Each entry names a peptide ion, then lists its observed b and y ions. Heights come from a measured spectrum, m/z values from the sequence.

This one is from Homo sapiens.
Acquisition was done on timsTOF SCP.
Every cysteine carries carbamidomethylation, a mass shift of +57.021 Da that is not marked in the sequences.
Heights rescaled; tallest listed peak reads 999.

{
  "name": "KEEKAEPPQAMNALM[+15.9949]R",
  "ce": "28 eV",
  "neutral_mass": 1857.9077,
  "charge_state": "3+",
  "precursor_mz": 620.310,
  "mass_to_charge": [387.187,406.711,506.276,519.267,554.785,572.784,620.306,620.318,677.327,712.846,715.362,751.359,769.388,801.392,822.396,865.914,950.455,1047.507],
  "h": [232,348,211,419,457,461,999,654,658,320,468,193,299,292,457,390,74,155],
  "ion": ["b3","b7++","y4","b9++","b10++","y10++","b11++","y5","b12++","b13++","b6","y6","b14++","y14++","y7","y15++","y8","y9"]
}

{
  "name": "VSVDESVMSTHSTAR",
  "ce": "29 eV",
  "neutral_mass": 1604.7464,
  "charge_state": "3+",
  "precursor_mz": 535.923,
  "mass_to_charge": [434.236,445.711,495.245,571.295,603.283,660.796,710.330,753.846,759.374,989.483,1076.515],
  "h": [531,999,930,338,854,613,248,875,351,234,448],
  "ion": ["y4","y8++","y9++","y5","y11++","y12++","y13++","y14++","y7","y9","y10"]
}

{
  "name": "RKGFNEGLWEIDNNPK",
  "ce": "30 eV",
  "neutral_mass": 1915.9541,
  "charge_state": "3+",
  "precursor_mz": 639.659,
  "mass_to_charge": [244.166,358.208,395.204,451.746,472.251,489.293,508.246,544.785,587.278,593.299,603.336,609.307,665.849,700.362,723.362,732.379,788.376,789.400,829.405,837.405,902.484,1015.484,1088.564],
  "h": [349,297,497,237,325,418,925,999,581,418,242,311,372,367,558,446,479,325,609,307,548,260,260],
  "ion": ["y2","y3","b7++","b8++","y4","b4","y8++","b9++","y5","y10++","b5","b10++","b11++","y6","b12++","b6","y13++","b7","y7","b14++","b8","y8","b9"]
}